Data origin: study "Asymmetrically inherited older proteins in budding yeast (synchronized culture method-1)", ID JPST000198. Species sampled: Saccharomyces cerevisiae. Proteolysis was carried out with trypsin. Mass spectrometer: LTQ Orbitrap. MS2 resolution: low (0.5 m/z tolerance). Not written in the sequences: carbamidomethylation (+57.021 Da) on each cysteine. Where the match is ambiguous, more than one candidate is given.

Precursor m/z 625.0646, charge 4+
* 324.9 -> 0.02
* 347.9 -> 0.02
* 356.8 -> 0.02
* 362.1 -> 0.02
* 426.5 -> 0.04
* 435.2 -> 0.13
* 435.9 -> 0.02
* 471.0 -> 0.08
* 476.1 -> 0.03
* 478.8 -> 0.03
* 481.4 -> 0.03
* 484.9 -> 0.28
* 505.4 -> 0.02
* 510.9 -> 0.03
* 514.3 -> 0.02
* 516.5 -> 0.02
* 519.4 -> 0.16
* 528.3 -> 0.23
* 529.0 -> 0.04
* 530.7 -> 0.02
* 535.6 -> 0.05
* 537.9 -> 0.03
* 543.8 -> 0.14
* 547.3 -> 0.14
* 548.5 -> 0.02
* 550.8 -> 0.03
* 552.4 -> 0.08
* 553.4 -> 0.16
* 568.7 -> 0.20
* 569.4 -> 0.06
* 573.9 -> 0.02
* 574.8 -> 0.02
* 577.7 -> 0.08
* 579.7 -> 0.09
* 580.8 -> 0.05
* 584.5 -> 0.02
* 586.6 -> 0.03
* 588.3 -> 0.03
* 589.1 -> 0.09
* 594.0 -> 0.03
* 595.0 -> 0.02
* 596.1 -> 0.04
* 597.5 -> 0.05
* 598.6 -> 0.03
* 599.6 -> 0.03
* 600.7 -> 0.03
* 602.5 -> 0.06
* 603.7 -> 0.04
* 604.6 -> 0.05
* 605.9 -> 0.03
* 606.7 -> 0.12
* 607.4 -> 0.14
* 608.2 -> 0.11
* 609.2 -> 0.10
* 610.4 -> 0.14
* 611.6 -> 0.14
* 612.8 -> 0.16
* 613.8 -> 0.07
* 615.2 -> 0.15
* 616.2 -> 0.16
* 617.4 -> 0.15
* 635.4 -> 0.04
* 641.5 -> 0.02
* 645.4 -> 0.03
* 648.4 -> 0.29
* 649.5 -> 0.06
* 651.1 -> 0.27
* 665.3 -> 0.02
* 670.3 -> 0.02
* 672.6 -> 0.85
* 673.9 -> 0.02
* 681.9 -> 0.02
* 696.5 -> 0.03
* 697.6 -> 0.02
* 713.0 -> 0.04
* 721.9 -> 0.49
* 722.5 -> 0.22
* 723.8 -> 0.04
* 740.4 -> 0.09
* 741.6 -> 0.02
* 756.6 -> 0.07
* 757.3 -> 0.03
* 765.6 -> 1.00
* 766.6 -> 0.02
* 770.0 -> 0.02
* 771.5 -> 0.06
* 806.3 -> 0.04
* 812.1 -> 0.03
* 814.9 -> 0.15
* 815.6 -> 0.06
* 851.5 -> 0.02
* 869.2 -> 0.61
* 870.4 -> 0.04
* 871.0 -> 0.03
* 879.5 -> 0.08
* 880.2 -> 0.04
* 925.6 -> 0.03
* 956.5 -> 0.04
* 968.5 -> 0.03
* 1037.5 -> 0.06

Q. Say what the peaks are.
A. y5 (547.3); y6 (648.4); y11 2+ (615.2); y12 2+ (672.6); y13 2+ (721.9); y14 2+ (765.6); y15 2+ (814.9); y15 3+ (543.8); y16 2+ (879.5); b7 (740.4); b8 2+ (435.2); b9 (968.5); b9 2+ (484.9); b10 2+ (528.3); b11 2+ (577.7); b16 3+ (579.7); b18 3+ (651.1); b11-H2O 2+ (568.7); b8 or b16 2+ (869.2); y6 iso1 (649.5); b7 iso1 (741.6)

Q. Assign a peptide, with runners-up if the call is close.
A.
1. NASHCAVEVSVDKPQNITPTTTK [99%]

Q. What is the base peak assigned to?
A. The peak at m/z 765.6 belongs to y14 2+, i.e. the last 14 residues (SVDKPQNITPTTTK), charge 2+.

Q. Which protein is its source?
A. DNA polymerase alpha catalytic subunit A (POL1, P13382), residues 509 to 531.

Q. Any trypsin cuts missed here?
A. No, none.